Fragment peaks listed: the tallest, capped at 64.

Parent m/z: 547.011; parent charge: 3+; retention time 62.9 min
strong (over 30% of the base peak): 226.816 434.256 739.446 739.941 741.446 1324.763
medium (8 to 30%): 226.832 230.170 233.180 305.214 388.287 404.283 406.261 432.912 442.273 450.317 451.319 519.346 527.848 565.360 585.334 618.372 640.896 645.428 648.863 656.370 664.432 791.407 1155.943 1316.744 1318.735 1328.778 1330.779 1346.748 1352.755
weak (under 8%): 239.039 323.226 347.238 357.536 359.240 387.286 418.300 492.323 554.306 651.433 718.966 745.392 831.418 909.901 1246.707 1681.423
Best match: (+304.21)-VFK(+304.21)APELAR
Conf.: high, 90%
Molecular formula: C64[13C]14H129N15[15N]4O18
Backbone bonds with an ion: 4 of 8
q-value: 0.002
Annotated peaks: cleaved tag 305.214 | y3 359.240 | b1 404.283 | b3++ 492.323 | b4++ 527.848 | y5 585.334 | y8++ 618.372 | b6++ 640.896 | y6 656.370

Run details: Digestion was done with trypsin. Instrument of acquisition: Orbitrap Fusion Lumos.